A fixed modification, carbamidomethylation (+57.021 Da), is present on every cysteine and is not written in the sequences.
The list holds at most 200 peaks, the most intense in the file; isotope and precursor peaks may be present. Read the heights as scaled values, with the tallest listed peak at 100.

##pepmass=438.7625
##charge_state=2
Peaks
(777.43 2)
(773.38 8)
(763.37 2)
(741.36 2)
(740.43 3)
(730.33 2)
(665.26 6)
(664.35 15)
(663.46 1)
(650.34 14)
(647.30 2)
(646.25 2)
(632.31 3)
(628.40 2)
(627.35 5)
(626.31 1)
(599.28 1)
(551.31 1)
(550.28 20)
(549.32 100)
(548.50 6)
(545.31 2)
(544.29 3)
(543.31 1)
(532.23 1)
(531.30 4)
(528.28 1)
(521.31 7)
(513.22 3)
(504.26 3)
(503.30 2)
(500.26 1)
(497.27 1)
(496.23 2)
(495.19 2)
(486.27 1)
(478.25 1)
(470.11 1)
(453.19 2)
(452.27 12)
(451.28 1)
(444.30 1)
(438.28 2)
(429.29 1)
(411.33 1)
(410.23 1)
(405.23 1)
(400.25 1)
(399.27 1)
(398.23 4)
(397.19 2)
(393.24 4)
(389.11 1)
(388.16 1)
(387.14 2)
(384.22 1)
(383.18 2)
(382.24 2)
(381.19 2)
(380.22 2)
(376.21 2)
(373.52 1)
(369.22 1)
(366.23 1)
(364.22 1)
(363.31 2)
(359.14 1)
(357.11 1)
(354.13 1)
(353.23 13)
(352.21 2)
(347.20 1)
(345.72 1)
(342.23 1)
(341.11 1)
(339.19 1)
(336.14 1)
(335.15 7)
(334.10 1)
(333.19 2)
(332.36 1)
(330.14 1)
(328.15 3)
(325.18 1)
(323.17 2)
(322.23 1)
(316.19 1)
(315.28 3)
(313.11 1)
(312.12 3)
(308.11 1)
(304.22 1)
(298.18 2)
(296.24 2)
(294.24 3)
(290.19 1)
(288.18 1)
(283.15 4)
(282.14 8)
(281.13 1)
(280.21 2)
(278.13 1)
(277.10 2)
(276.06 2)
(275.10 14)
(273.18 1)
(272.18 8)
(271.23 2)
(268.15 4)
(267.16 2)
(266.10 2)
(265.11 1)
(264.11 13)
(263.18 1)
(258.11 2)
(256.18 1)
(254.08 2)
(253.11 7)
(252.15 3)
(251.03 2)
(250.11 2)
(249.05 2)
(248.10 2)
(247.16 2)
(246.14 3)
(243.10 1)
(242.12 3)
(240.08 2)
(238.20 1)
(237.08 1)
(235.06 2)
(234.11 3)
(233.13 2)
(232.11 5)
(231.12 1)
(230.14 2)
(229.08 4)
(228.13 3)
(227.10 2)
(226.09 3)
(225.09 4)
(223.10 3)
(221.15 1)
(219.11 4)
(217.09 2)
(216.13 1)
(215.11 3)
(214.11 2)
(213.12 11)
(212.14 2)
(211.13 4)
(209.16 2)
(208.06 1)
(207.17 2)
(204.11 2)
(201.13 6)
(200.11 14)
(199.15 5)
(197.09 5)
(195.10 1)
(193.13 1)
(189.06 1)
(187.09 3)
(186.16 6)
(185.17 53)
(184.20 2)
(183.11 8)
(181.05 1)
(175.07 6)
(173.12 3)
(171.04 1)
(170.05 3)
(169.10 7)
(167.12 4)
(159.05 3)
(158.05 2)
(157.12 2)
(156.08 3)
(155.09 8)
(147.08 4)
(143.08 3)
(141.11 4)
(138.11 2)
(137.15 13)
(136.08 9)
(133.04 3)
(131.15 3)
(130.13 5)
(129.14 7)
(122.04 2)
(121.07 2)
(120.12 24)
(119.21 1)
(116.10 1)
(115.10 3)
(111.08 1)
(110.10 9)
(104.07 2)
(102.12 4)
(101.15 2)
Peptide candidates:
- VIDPVAPR[+10.0083] (confidence 99%)
Mods: a heavy SILAC label on R8 | Elemental formula: C33[13C]6H67N7[15N]4O11 | Protein: Bifunctional glutamate/proline--tRNA ligase (EPRS1, P07814) | Position in protein: 499-506 | Precursor neutral mass: 875.510 Da | Stretches of unproven order: V1-I2, P7-R8
What each peak is:
167.12 → y1-H2O
185.17 → a2 or y1
213.12 → b2
264.11 → y2-H2O
275.10 → y5(2+)
282.14 → y2
328.15 → b3
335.15 → y3-H2O
353.23 → y3
354.13 → y3 13C
452.27 → y4
453.19 → y4 13C
549.32 → y5
550.28 → y5 13C
664.35 → y6
665.26 → y6 13C

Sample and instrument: Sampled organism(s): Homo sapiens. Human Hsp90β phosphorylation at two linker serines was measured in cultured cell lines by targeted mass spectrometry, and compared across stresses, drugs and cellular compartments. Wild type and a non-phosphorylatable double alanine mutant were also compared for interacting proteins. The instrument in this experiment was Orbitrap Fusion. Fragment m/z values are accurate only to about 0.5.